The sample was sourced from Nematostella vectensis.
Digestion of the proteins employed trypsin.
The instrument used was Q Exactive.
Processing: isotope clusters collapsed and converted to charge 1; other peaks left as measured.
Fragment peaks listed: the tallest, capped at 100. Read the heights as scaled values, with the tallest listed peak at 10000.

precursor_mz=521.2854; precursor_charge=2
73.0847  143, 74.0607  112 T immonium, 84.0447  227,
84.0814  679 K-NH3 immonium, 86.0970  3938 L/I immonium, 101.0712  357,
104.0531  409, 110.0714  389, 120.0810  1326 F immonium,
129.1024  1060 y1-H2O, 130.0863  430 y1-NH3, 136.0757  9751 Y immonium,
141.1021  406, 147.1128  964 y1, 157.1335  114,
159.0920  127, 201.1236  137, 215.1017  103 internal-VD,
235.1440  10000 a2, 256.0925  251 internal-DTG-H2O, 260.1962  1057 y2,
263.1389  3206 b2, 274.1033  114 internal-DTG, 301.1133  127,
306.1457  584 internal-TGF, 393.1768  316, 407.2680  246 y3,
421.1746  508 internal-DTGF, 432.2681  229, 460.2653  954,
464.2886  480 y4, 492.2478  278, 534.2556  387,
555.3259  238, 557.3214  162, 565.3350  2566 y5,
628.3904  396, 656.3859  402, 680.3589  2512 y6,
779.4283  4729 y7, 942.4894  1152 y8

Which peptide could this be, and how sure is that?
VYVDTGFLK (prob. 99%)

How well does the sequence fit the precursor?
The theoretical m/z is 521.2844, which gives an error of +1.9 ppm.

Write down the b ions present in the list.
b2.

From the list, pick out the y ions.
y1, y2, y3, y4, y5, y6, y7 and y8.